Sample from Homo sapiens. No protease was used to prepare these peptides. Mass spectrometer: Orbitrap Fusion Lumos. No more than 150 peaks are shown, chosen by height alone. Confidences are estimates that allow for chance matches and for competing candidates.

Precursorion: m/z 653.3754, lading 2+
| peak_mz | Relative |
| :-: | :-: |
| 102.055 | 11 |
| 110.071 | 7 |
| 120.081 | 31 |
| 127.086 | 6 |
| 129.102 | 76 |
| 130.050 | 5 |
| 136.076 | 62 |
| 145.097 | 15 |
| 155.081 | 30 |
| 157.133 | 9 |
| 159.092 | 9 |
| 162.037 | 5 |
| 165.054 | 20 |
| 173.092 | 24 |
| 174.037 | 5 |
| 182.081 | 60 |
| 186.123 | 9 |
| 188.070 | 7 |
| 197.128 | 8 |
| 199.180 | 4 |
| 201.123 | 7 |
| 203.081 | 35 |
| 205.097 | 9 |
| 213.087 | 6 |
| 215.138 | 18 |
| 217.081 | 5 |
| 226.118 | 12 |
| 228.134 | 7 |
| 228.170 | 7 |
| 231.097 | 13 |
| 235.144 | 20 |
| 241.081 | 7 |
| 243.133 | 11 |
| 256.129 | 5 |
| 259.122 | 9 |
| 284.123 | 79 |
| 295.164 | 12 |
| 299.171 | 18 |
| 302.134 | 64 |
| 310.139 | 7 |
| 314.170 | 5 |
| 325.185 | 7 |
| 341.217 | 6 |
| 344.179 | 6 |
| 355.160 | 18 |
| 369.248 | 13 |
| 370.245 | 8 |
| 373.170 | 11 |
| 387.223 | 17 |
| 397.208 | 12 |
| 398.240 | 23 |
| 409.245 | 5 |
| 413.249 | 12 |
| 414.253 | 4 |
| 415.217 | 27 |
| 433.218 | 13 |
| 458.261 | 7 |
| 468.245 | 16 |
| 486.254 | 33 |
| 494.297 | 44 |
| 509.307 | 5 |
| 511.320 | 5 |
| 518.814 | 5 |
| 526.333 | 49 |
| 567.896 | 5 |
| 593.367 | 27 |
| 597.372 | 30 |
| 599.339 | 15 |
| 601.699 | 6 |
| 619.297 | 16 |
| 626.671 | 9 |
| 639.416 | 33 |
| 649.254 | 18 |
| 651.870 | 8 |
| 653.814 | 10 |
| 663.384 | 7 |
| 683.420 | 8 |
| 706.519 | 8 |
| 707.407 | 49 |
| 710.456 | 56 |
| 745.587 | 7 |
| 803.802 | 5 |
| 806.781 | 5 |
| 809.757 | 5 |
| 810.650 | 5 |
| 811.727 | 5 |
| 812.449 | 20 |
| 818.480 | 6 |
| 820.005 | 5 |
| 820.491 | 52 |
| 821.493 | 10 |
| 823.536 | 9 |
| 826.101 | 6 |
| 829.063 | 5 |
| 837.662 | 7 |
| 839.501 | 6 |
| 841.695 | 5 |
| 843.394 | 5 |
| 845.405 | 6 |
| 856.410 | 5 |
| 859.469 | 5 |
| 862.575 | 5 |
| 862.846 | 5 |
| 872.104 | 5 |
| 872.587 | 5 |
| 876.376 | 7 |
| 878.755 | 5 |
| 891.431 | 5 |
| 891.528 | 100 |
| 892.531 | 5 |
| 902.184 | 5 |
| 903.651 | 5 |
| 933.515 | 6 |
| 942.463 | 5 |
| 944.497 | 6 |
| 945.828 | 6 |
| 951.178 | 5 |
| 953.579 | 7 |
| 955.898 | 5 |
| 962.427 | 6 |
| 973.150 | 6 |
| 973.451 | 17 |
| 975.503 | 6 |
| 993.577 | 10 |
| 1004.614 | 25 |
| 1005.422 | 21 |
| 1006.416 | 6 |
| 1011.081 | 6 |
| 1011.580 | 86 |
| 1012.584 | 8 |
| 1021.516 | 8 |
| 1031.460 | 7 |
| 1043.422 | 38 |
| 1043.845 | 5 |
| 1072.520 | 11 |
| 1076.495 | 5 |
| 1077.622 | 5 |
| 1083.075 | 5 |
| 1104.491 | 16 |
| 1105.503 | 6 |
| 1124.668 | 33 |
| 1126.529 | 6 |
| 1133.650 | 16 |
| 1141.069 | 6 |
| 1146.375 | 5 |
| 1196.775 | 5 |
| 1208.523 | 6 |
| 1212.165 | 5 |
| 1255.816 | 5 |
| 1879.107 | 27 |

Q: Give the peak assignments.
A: y(8) = 891.53, b(10) = 1011.58, b(3)-H2O = 284.12, b(3) = 302.13, imm Y = 136.08, y(1) = 182.08, y(7) = 820.49, y(6) = 707.41, y(4) = 494.30, b(5) = 486.25, b(11) = 1124.67, b(2)-H2O = 155.08, b(4) = 415.22, y(5) = 593.37, y(9) = 1004.61, b(2) = 173.09, internal-AINV = 398.24, b(8) = 812.45, internal-AIN = 299.17, internal-EI-CO = 215.14, a(4) = 387.22, y(10) = 1133.65, b(5)-H2O = 468.25, b(6) = 599.34, a(2) = 145.10, internal-TE = 231.10, b(4)-H2O = 397.21, y(2) = 295.16, internal-NVKA = 413.25, internal-EI = 243.13, imm E = 102.06, y(7) isotope = 821.49, b(10)-H2O = 993.58, b(10) isotope = 1012.58, internal-VK = 228.17, a(5) = 458.26, internal-IN = 228.13, internal-TE-H2O = 213.09, internal-TEI = 344.18, y(8) isotope = 892.53, internal-EIA = 314.17, internal-NVKA isotope = 414.25

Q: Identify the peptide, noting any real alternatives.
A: ATEIAINVKALY
Reliability: high

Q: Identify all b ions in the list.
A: b2, b3, b4, b5, b6, b8, b10 and b11.